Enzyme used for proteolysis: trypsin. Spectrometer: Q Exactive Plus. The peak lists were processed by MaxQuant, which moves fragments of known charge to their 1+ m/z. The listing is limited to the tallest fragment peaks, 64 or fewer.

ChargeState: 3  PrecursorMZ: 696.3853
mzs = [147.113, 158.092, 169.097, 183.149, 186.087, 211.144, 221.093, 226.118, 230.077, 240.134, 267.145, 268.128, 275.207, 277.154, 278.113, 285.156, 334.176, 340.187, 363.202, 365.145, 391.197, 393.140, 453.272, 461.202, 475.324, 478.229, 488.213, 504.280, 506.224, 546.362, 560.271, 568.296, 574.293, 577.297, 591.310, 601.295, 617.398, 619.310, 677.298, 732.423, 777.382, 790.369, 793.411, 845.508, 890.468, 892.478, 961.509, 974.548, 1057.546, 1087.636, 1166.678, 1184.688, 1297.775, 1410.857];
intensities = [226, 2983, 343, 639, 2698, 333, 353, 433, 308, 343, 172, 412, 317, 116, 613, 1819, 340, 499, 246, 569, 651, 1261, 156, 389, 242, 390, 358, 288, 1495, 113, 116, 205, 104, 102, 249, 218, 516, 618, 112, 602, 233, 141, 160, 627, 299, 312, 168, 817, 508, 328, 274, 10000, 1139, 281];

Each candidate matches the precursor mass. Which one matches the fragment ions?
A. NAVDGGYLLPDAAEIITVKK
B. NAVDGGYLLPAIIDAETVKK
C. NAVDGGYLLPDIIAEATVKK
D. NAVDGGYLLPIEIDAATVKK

Answer: D, NAVDGGYLLPIEIDAATVKK. Number of matched b and y ions: 11 for A, 11 for B, 12 for C and 15 for D.

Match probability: 0.99
Peak assignments: y1 (147.113); a2 (158.092); int(LP-CO) (183.149); b2 (186.087); int(LP) (211.144); int(GY) (221.093); int(DGG) (230.077); b3-H2O (267.145); b3-NH3 (268.128); y2 (275.207); int(YL) (277.154); int(GGY) (278.113); b3 (285.156); int(GYL) (334.176); int(PIE) (340.187); int(GGYL) (391.197); int(DGGY) (393.140); int(LPIE) (453.272); y4 (475.324); y5 (546.362); int(PIEID) (568.296); y6 (617.398); y7 (732.423); b8 (790.369); y8 (845.508); y9 (974.548); y10 (1087.636); y11-H2O (1166.678); y11 (1184.688); y12 (1297.775); y13 (1410.857)